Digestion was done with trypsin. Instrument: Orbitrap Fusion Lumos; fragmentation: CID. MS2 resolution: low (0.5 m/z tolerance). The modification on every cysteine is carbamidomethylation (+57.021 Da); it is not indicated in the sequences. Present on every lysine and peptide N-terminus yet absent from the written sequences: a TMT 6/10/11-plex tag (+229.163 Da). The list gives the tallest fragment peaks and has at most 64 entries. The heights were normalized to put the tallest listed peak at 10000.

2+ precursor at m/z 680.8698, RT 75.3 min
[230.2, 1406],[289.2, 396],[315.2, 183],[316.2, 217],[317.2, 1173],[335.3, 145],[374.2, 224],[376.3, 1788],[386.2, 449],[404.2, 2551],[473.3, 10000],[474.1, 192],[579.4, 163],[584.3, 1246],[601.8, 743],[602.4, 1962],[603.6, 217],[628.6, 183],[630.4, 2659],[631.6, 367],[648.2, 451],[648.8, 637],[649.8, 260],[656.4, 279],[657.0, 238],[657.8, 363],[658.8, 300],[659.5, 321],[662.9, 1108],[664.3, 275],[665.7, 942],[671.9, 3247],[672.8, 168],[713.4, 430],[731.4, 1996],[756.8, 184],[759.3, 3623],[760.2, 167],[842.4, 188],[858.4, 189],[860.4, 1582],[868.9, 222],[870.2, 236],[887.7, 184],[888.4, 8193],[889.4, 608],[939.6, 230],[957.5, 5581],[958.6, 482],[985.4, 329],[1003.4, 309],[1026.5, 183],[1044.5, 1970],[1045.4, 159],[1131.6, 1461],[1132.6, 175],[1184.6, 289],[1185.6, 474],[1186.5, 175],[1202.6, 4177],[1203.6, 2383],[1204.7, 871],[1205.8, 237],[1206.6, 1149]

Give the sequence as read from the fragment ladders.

The 2+ precursor at m/z 680.8698 corresponds to a neutral mass of 1359.725 Da.

y ladder from the C-terminus, baseline water + proton = 19.018:
y(n) 602.4: +583.4 = a stretch that the mass alone does not identify
y(n) 731.4: +129.0 = E
y(n) 860.4: +129.0 = E
y(n) 957.5: +97.1 = P
y(n) 1044.5: +87.0 = S
From the final y ion to the whole peptide (MH+): 316.2 = S with the terminal +229.16

b series, N-terminal residue first, counted from a proton (1.007):
b1 317.2: +316.2 = S with the terminal +229.16
b2 404.2: +87.0 = S
b4 630.4: +226.2 = a mass that would fit E + P, or L/I + L/I
b5 759.3: +128.9 = E
b6 888.4: +129.1 = E
b7 985.4: +97.0 = P
From the final b ion to the whole peptide (MH+ minus water): 357.3 = K(+229.16)

The matching sequence is SSPEEEPK, which has a calculated mass of 1359.729 Da.

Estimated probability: 99%
Peaks accounted for: [(289.2, "a1"), (317.2, "b1"), (376.3, "y1 or a2"), (386.2, "b2-18"), (404.2, "b2"), (473.3, "y2 or a3"), (584.3, "y3-18"), (602.4, "y3"), (603.6, "y3+i"), (630.4, "b4"), (671.9, "prec-18^2"), (713.4, "y4-18"), (731.4, "y4"), (759.3, "b5"), (760.2, "b5+i"), (842.4, "y5-18"), (860.4, "y5"), (888.4, "b6"), (889.4, "b6+i"), (939.6, "y6-18"), (957.5, "y6"), (958.6, "y6+i"), (985.4, "b7"), (1026.5, "y7-18"), (1044.5, "y7"), (1045.4, "y7+i")]